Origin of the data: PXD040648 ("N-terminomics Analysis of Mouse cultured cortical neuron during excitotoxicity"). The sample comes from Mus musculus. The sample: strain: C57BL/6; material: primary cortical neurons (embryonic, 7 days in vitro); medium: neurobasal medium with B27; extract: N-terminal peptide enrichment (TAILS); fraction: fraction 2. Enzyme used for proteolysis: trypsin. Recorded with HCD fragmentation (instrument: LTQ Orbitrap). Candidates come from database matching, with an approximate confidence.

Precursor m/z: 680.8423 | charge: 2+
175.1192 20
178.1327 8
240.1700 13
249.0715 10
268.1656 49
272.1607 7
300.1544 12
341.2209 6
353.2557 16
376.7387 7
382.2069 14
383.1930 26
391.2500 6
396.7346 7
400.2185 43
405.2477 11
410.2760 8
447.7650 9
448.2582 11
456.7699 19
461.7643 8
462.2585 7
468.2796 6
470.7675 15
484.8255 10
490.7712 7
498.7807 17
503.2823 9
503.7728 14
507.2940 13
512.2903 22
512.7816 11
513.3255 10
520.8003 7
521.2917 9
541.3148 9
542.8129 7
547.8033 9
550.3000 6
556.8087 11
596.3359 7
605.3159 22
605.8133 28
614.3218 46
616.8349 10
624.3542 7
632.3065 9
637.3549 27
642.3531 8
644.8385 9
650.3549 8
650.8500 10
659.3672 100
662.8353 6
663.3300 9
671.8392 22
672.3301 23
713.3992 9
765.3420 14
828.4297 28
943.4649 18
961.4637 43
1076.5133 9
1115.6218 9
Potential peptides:
1) QK(+28.03)DPVK(+28.03)GMTADD | 90%
Formula: C57H97N15O21S
Calculated mass: 1359.6704 Da
Precursor mass error: -0.3 ppm
Intensity explained: 51%
Protein: Phosphatidylinositol transfer protein alpha isoform (Pitpna, P53810)
Taxon: Mus musculus
Neutral mass: 1359.670 Da
Residues whose order the peaks leave open: Q1-D3, P4-V5
Explained peaks:
y2: 249.0715
y7: 765.3420
y9: 961.4637
b3: 400.2185
b5: 596.3359
b6^2+: 376.7387
b7^2+: 405.2477
b8^2+: 470.7675
b9^2+: 521.2917
b10^2+: 556.8087
b11^2+: 614.3218
b2-NH3: 268.1656
b3-H2O: 382.2069
b3-NH3: 383.1930
b7-NH3^2+: 396.7346
b8-H2O^2+: 461.7643
b8-NH3^2+: 462.2585
b9-H2O^2+: 512.2903
b9-NH3^2+: 512.7816
b10-H2O^2+: 547.8033
b11-H2O^2+: 605.3159
b11-NH3^2+: 605.8133
prec-H2O^2+: 671.8392
prec-NH3^2+: 672.3301
int(K(+28.03)D): 272.1607
int(PVK(+28.03)): 353.2557
int(PVK(+28.03)G): 410.2760
int(K(+28.03)DPV): 468.2796
int(PVK(+28.03)GM): 541.3148